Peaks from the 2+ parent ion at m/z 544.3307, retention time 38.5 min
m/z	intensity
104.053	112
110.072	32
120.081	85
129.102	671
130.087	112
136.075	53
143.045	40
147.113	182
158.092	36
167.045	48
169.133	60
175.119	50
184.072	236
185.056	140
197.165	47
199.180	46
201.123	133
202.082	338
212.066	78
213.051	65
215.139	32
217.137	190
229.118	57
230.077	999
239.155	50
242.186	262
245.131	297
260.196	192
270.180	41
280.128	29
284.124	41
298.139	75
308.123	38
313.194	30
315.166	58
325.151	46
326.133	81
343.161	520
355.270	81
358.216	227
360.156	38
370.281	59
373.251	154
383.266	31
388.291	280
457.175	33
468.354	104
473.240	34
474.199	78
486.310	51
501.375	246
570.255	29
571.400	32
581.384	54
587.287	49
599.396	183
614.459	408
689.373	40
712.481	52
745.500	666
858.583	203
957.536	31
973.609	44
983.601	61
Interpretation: NDIMLIKLK [0.99]
Modified residues: none
Elemental formula: C49H90N12O13S
Calculated monoisotopic mass: 1086.6471 Da
Mass error: -0.2 ppm
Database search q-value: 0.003
Protein: Serine protease 1 (PRSS1, P00760)
Precursor neutral mass: 1086.647 Da
Peptide ends: one end was not made by the enzyme
Stretches of unproven order: none
Ion assignments: y1 = 147.113; y2 = 260.196; y3 = 388.291; y4 = 501.375; y5 = 614.459; y6 = 745.500; y6 2+ = 373.251; y7 = 858.583; y8 = 973.609; b2 = 230.077; b3 = 343.161; b4 = 474.199; b5 = 587.287; y1-H2O = 129.102; y1-NH3 = 130.087; y2-H2O = 242.186; y3-H2O = 370.281; b2-H2O = 212.066; b2-NH3 = 213.051; b3-H2O = 325.151; b3-NH3 = 326.133; b4-NH3 = 457.175; b5-NH3 = 570.255; a2 = 202.082; a3 = 315.166; int(DI-CO) = 201.123; int(IM-CO) = 217.137; int(DI) = 229.118; int(IM) = 245.131; int(LIK) = 355.270; int(IML) = 358.216; int(DIM) = 360.156; int(LIKL) = 468.354; int(DIML) = 473.240; int(MLIK) = 486.310; M immonium = 104.053

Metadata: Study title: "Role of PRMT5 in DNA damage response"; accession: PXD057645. Sampled organism(s): Homo sapiens. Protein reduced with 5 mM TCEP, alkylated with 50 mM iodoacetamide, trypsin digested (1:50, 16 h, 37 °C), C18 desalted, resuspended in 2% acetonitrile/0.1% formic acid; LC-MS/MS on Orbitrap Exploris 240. Conditions of this sample: treatment: untreated. Cleavage enzyme: trypsin. The instrument was Orbitrap Exploris 240, and the fragmentation method was HCD.